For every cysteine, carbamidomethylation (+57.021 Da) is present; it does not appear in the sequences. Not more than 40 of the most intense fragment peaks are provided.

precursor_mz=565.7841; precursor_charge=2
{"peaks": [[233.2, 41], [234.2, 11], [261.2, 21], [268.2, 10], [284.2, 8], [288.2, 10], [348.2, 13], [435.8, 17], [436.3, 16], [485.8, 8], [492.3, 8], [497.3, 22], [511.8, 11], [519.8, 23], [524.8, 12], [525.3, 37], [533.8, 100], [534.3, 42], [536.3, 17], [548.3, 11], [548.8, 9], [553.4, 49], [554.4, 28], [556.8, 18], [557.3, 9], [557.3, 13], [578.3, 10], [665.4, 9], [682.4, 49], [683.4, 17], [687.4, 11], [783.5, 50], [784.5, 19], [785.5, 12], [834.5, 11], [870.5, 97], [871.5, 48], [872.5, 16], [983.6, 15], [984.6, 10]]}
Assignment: M(ox)LSTEHQLR
Match probability: 99%
Chemical formula: C46H79N15O16S | Monoisotopic mass: 1129.5550 Da | Matched intensity: 56% | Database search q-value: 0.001 | Protein's organism: Saccharomyces cerevisiae | Precursor neutral mass: 1129.554 Da | Residues whose order the peaks leave open: H6-Q7, L8-R9
Fragment assignments: 288.2 -> y2 | 553.4 -> y4 | 682.4 -> y5 | 783.5 -> y6 | 870.5 -> y7 | 435.8 -> y7++ | 983.6 -> y8 | 492.3 -> y8++ | 261.2 -> b2 | 348.2 -> b3 | 578.3 -> b5 | 536.3 -> y4-NH3 | 665.4 -> y5-NH3 | 233.2 -> a2 | 687.4 -> a6 | 556.8 -> precursor-H2O++ | 683.4 -> y5 isotope | 784.5 -> y6 isotope | 871.5 -> y7 isotope | 984.6 -> y8 isotope

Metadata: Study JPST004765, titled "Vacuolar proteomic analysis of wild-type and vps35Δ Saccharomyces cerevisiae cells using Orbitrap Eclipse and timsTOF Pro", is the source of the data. The sample under study is from Saccharomyces cerevisiae. Experimental condition: strain: BY4741; material: isolated vacuoles; genotype: wild type; time: stationary phase. enzyme=trypsin. Fragment m/z values are accurate only to about 0.5.